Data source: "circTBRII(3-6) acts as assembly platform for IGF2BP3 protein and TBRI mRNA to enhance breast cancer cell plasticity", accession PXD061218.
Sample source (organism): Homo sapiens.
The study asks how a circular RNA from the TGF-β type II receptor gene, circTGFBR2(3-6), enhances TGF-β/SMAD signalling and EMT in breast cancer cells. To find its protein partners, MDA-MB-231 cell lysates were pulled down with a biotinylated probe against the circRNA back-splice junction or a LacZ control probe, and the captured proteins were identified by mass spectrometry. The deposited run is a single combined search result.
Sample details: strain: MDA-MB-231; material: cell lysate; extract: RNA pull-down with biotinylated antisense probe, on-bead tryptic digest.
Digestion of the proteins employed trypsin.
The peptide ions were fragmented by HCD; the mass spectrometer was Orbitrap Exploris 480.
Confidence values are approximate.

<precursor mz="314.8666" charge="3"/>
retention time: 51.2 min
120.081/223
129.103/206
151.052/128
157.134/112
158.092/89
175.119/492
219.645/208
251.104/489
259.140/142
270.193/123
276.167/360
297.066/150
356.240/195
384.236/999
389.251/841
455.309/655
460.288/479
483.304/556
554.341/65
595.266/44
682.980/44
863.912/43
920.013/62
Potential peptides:
1. RLNVAITR | uncertain
2. RLNVALTR | uncertain
Observed mass: 941.578 Da
Peak labels for the first candidate:
m/z 158.092: y1-17
m/z 175.119: y1
m/z 259.140: y2-17
m/z 270.193: b2
m/z 276.167: y2
m/z 356.240: a3
m/z 384.236: b3
m/z 389.251: y3
m/z 455.309: a4
m/z 460.288: y4
m/z 483.304: b4
m/z 554.341: b5